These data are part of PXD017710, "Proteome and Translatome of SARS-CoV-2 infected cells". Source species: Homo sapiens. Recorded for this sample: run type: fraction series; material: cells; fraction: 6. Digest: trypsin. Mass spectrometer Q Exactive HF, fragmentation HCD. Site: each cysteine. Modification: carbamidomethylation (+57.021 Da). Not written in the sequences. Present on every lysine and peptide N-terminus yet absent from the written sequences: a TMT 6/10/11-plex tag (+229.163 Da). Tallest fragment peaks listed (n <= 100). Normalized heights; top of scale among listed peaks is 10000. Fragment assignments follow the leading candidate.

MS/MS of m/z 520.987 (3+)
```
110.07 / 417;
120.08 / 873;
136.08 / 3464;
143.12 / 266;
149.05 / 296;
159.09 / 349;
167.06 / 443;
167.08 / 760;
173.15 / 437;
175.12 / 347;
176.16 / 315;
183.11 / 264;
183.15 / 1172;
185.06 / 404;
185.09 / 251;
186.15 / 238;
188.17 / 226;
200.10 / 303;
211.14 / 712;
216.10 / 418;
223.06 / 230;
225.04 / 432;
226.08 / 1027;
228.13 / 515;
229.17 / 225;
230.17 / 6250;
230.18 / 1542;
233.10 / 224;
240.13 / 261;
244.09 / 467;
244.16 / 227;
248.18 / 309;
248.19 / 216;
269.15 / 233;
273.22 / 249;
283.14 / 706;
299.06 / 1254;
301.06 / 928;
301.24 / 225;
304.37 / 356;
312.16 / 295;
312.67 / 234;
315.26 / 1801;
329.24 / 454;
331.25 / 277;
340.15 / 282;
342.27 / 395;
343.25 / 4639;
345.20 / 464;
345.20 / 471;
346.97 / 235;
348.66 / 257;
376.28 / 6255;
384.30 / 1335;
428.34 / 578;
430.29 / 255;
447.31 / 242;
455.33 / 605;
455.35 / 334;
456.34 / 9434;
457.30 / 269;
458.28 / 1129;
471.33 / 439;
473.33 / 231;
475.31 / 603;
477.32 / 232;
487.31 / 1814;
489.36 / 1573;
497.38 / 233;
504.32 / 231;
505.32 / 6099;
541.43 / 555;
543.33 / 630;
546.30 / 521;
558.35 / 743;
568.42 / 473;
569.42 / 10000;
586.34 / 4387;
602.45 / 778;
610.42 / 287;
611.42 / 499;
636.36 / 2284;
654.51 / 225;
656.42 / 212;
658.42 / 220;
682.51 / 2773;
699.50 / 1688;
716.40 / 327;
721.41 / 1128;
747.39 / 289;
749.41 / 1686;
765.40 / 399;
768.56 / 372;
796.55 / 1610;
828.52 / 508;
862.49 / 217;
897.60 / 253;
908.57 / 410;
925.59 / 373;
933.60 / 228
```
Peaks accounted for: 216.10 is int NE-CO, 226.08 is int NE-H2O, 228.13 is int LN, 230.17 is cleaved tag, 244.09 is int NE, 244.16 is y2-H2O++, 315.26 is a1, 343.25 is b1, 376.28 is y1, 428.34 is a2, 456.34 is b2, 487.31 is y2-H2O, 505.32 is y2, 541.43 is a3, 569.42 is b3, 636.36 is y3, 654.51 is a4, 682.51 is b4, 747.39 is y4-H2O, 765.40 is y4, 768.56 is a5, 796.55 is b5, 897.60 is a6, 908.57 is b6-NH3, 925.59 is b6
Likeliest peptide: ILLLNEMEK
P(correct): 0.99
Modified residues: only the fixed ones
Formula: C65[13C]8H127N13[15N]2O19S
Bond coverage: 8 of 8
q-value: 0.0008
Protein: Glycogen debranching enzyme (AGL, P35573)
Location: 9-17